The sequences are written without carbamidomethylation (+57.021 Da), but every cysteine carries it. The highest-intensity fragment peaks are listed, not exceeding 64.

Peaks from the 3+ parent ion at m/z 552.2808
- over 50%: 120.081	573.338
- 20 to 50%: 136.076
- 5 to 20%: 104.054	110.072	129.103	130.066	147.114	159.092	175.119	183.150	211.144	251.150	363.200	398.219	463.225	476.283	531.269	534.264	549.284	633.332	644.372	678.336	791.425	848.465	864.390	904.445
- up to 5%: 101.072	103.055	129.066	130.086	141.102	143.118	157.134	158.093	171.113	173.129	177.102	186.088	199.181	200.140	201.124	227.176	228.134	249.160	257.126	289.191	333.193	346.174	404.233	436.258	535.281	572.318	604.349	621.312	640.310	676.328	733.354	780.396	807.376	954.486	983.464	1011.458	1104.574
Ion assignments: 175.12 y(1), 363.20 y(3), 476.28 y(4), 573.34 y(5), 644.37 y(6), 848.47 y(8), 251.15 b(2), 398.22 b(3), 676.33 b(5), 807.38 b(6), 864.39 b(7), 1011.46 b(8), 158.09 y(1)-NH3, 346.17 y(3)-NH3, 983.46 a(8), 183.15 internal-PL-CO, 211.14 internal-PL, 104.05 Imm-M, 110.07 Imm-H, 120.08 Imm-F
Sequence: LHFFMMGFAPLTSR 0.99
Calculated monoisotopic mass: 1653.8160 Da | Mass error: +2.8 ppm | Share of listed intensity explained: 58% | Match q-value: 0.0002 | Protein: Tubulin beta chain (TB927.1.2330, Q4GYY6) | Residues: 263-276 | Organism: Trypanosoma brucei

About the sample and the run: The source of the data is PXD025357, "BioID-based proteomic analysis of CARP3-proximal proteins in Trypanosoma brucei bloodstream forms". The material is from Trypanosoma brucei. Sample details: material: cells; time: bloodstream form. Digestion protease: trypsin. The instrument used was Q Exactive. Charge deconvolution was applied to those fragments whose charge was readable.